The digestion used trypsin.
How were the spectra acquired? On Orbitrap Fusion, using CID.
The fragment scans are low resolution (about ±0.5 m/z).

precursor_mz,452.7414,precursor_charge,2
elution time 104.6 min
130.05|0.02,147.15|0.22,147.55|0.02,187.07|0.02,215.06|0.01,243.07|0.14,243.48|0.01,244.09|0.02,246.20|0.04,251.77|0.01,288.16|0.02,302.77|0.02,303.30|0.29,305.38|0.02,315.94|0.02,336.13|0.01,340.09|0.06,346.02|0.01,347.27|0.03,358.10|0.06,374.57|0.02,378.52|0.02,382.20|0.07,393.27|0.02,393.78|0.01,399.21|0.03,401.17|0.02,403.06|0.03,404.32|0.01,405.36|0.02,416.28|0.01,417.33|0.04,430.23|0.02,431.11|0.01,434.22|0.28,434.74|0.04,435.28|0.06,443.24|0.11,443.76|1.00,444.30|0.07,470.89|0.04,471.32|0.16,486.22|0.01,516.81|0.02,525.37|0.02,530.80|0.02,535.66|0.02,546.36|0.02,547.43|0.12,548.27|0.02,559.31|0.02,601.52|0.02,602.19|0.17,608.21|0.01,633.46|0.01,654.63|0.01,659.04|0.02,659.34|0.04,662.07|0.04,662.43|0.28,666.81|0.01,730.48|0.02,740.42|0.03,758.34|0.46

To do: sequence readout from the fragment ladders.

The precursor at m/z 452.7414, charge 2+, has a neutral mass of 903.468 Da.

For the y series, read from the C-terminus and start from water plus a proton (19.018):
y1 147.15: +128.13 = K/Q
y2 246.20: +99.05 = V
y3 303.30: +57.10 = G
y4 434.22: +130.92 = M
y5 547.43: +113.21 = L/I
y6 662.43: +115.00 = D
From the end of the y ladder to the whole peptide (MH+): 242.05 = a gap that fits E + L/I, or K/Q + N (order open)

Series: b; read from: N-terminus; start: a proton (1.007):
b2 243.07: +242.06 = a gap that fits E + L/I, or K/Q + N (order open)
b3 358.10: +115.03 = D
b4 471.32: +113.22 = L/I
b5 602.19: +130.87 = M
b6 659.34: +57.15 = G
b7 758.34: +99.00 = V
From the final b ion to the full peptide (MH+, water subtracted): 128.12 = K/Q

Combined: <gap 242.06>DLMGV(K/Q). These steps give only the mass of each gap. L stands for leucine or isoleucine, which have the same mass.

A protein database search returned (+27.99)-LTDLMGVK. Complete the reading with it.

- (+27.99)-LT: calculated 242.127, observed 242.06
Peptide mass: 903.474 Da (calculated).

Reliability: 0.90
Fragment ions: 147.15 -> y1+ +K; 246.20 -> y2+ +V; 303.30 -> y3+ +G; 434.22 -> y4+ +M; 547.43 -> y5+ +L; 662.43 -> y6+ +D; 382.20 -> y7++ +T; 243.07 -> b2+ +(+27.99)-LT; 358.10 -> b3+ +D; 471.32 -> b4+ +L; 602.19 -> b5+ +M; 659.34 -> b6+ +G; 758.34 -> b7+ +V; 130.05 -> y1-NH3+; 417.33 -> y4-NH3+; 340.09 -> b3-H2O+; 740.42 -> b7-H2O+; 443.76 -> prec-H2O++; 548.27 -> y5+ isotope